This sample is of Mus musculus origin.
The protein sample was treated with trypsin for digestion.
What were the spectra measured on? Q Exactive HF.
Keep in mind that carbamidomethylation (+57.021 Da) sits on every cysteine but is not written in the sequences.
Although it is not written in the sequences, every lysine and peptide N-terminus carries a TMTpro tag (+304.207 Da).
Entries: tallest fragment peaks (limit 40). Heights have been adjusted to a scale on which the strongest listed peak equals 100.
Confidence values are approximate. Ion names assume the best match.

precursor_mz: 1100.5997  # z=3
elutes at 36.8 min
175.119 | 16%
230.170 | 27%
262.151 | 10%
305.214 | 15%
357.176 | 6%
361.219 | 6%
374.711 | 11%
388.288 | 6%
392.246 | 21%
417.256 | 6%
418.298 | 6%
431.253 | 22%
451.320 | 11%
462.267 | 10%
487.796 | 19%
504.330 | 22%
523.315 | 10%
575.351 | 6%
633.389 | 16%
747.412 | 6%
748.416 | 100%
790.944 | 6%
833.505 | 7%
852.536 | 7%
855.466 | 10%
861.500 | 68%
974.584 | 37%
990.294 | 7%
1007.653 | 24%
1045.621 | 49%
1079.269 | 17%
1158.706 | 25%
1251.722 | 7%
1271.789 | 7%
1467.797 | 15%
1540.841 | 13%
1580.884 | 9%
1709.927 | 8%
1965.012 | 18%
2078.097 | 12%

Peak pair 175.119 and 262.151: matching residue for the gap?
The gap is 87.032, which matches serine (S), residue mass 87.032.

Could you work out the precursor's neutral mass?
The value is 3298.777 Da, the product of (m/z − 1.00728) and 3.

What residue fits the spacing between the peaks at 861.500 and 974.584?
That is a gap of 113.084, so it matches leucine or isoleucine (L/I) (residue mass 113.084).

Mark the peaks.
y1 = 175.119 | y2 = 262.151 | y3 = 361.219 | y4 = 462.267 | y5 = 575.351 | y6 = 1007.653 | y6^2 = 504.330 | y8 = 1251.722 | y10 = 1467.797 | y11 = 1580.884 | y11^2 = 790.944 | y12 = 1709.927 | y12^2 = 855.466 | b1 = 392.246 | b3 = 633.389 | b4 = 748.416 | b5 = 861.500 | b6 = 974.584 | b7 = 1045.621 | b8 = 1158.706 | b9 = 1271.789 | y15-CH4SO = 1965.012 | y16-CH4SO = 2078.097 | a5 = 833.505 | precursor-CH4SO^3 = 1079.269 | internal LQD = 357.176 | cleaved tag = 305.214

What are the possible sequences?
SLQDIIAILGM(+15.99)DELSEEDKLTVSR - almost certain

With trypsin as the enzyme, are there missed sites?
1 found, after K19.

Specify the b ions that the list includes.
b1, b3, b4, b5, b6, b7, b8 and b9.